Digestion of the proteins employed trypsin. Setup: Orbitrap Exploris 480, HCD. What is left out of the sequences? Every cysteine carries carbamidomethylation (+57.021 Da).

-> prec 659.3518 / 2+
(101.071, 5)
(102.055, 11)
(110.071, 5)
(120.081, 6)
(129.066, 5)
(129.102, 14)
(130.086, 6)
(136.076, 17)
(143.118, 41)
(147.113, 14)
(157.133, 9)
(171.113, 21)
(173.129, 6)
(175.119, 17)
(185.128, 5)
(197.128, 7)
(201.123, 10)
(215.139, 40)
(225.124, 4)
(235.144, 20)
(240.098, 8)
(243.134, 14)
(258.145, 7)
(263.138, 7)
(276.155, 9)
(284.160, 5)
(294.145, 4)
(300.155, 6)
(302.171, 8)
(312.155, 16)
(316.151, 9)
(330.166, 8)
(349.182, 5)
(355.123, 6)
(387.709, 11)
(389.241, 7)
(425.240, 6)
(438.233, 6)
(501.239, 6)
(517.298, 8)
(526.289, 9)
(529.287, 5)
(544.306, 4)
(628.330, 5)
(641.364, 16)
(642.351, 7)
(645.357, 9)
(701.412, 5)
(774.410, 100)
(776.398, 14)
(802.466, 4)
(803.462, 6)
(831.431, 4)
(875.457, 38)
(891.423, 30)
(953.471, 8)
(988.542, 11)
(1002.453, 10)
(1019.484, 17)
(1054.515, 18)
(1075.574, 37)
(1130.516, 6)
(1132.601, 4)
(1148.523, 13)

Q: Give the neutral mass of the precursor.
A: The expression (m/z − 1.00728) × 2 evaluates to 1316.689 Da.

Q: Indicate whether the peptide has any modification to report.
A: No reportable modification.

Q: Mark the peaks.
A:
immonium Q	101.071
a1	102.055
internal IS-CO	173.129
y1	175.119
internal IS	201.123
a2	215.139
b2-H2O	225.124
b2	243.134
a3	302.171
b3-H2O	312.155
b3	330.166
y3	349.182
y7++	387.709
b4-H2O	425.240
y8++	438.233
b5-H2O	526.289
y10-H2O++	529.287
y7	774.410
y8	875.457
y9	988.542
y10	1075.574

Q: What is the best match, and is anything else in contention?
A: EISLTPTQVSSR - 99%
Likely co-fragmented peptide: GLEQDMQQIEK (2+, m/z 659.82): y1 147.113, b2 171.113, y2 276.155, b3 300.155, y3 389.241, y4 517.298, y5 645.357, y6 776.398, y7 891.423, y8 1019.484, y9 1148.523